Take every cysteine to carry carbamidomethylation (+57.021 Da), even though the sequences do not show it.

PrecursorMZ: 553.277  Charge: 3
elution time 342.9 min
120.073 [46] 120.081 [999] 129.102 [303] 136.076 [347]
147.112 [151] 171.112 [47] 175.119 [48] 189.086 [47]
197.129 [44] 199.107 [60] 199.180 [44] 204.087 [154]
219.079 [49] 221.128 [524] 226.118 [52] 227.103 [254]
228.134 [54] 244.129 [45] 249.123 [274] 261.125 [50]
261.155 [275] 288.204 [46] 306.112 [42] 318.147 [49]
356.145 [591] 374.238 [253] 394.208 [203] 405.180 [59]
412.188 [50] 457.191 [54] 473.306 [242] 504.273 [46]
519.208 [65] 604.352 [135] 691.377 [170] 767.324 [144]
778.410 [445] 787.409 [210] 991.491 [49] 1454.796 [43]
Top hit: TFYPEEISSMVLNK
Confidence: 99%
Modifications: none
Formula: C75H116N16O24S
Intensity explained: 83%
Cleavages seen: 10 of 13
Observed mass: 1656.809 Da
Peak assignments: imm F 120.081 | y_1-H2O 129.102 | imm Y 136.076 | y_1 147.112 | PE-CO internal 199.107 | SM internal 219.079 | a_2 221.128 | PE internal 227.103 | LN internal 228.134 | y_2-NH3 244.129 | b_2 249.123 | y_2 261.155 | SSM internal 306.112 | SMV internal 318.147 | PEE internal 356.145 | y_3 374.238 | SSMV internal 405.180 | b_3 412.188 | y_4 473.306 | YPEE internal 519.208 | y_5 604.352 | y_6 691.377 | b_6 767.324 | y_7 778.410

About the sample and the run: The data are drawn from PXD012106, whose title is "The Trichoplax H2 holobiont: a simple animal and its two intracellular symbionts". Sample from Trichoplax sp. H2. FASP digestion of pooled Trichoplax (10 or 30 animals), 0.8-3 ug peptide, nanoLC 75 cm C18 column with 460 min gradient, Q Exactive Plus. Conditions of this sample: material: whole animals. Proteins were proteolysed with trypsin. The method of fragmentation was HCD.